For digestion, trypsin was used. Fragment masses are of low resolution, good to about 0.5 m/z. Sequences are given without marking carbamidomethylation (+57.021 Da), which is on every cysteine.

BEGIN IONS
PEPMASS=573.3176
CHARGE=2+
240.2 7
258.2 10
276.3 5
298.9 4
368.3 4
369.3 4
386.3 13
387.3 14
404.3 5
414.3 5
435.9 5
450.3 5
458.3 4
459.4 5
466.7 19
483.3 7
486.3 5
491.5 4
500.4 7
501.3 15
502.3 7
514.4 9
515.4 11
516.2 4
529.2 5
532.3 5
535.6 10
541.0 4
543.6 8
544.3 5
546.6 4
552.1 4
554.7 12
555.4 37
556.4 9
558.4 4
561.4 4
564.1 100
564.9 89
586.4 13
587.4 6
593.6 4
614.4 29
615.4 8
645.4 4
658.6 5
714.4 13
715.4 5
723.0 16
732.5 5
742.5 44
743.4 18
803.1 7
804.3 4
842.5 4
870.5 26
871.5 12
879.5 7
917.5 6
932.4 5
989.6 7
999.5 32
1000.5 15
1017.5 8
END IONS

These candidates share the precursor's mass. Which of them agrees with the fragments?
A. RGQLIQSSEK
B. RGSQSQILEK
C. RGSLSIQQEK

C, peptide RGSLSIQQEK.

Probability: 0.99
Interpreted peaks:
* 258.2 = y2-H2O
* 276.3 = y2
* 386.3 = a4
* 387.3 = y3-NH3
* 404.3 = y3
* 414.3 = b4
* 483.3 = b5-H2O
* 501.3 = b5
* 532.3 = y4
* 564.1 = precursor-H2O++
* 586.4 = a6
* 614.4 = b6
* 615.4 = b6 isotope
* 645.4 = y5
* 714.4 = y6-H2O or a7
* 732.5 = y6
* 742.5 = b7
* 743.4 = b7 isotope
* 842.5 = a8
* 870.5 = b8
* 871.5 = b8 isotope
* 932.4 = y8
* 989.6 = y9
* 999.5 = b9
* 1000.5 = b9 isotope